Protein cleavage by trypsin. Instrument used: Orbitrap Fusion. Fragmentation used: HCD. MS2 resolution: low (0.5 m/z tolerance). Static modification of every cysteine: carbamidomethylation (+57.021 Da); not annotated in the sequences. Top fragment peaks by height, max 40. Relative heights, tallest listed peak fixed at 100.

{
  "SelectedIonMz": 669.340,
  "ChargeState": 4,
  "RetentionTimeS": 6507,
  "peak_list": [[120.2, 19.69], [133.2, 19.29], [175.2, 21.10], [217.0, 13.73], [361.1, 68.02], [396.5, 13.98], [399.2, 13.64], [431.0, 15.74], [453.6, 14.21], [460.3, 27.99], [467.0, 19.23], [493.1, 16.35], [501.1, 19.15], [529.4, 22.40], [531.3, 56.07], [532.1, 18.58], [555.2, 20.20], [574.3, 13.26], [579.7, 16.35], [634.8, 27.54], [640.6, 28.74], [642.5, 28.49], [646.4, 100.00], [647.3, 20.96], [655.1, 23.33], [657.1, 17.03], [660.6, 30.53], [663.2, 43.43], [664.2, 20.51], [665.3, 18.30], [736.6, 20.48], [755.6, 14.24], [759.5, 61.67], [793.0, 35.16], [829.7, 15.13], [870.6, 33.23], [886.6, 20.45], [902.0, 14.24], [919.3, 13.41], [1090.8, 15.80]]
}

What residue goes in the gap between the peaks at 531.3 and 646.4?
The spacing comes out at 115.1. That corresponds to aspartate (D), residue mass 115.0.

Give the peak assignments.
175.2 (y1 +R) | 361.1 (y3 +GE) | 460.3 (y4 +V) | 531.3 (y5 +A) | 646.4 (y6 +D) | 759.5 (y7 +I) | 1090.8 (y10 +FAI) | 529.4 (b4) | 642.5 (b5 +L) | 755.6 (b6 +L) | 870.6 (b7 +D) | 736.6 (b12^2) | 793.0 (b13^2 +I) | 902.0 (b15^2 +FA) | 829.7 (y15-18^2) | 120.2 (immonium F) | 532.1 (y5+i) | 647.3 (y6+i)

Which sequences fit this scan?
1) DYHLLLDEQSEQIFAIIDAVGER - 0.99